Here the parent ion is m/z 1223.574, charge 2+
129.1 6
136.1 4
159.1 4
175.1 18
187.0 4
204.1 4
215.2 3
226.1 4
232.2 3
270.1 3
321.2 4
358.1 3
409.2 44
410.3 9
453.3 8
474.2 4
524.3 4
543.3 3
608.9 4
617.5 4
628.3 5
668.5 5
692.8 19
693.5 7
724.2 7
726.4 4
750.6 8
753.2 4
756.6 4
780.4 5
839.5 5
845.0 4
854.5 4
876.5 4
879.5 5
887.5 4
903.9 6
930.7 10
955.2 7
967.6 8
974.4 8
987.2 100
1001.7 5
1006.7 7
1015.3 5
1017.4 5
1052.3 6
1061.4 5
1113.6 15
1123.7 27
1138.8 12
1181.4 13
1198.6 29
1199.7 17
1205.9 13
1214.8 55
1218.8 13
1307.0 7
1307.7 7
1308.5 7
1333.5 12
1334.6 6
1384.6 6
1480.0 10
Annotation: y1 (175.1), y3 (409.2), y4 (524.3), y6 (724.2), y7 (887.5), y9 (1113.6), y11 (1384.6), y11²⁺ (692.8), y12²⁺ (750.6), y17²⁺ (987.2), y20²⁺ (1123.7), b5 (474.2), b13 (1333.5), y2-NH3 (321.2), b3-H2O (270.1), b6-H2O (543.3), parent-H2O²⁺ (1214.8), immonium Y (136.1), y3 M+1 (410.3), b13 M+1 (1334.6)
Rank 1: AESADSLGSEDRDLLYSIDAYR (confident, 99%)
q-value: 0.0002
From protein: Anillin (Anln, Q8K298)
Location: 651-672
Order taken from the database: A1-E2, S3-D5, S6-E10, R12-D13, S17-I18, A20-Y21

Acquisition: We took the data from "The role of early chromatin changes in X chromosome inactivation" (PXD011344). Sample origin: Mus musculus. Conditions of this sample: strain: TX1072 female embryonic stem cell line or derived clone; material: embryonic stem cell nuclear extract; extract: anti-FLAG immunoprecipitation, on-bead digest. Proteins were subjected to digestion with trypsin. The spectra come from Orbitrap Fusion, and fragmentation was by HCD. Low-resolution MS/MS; allow 0.5 m/z on fragment masses.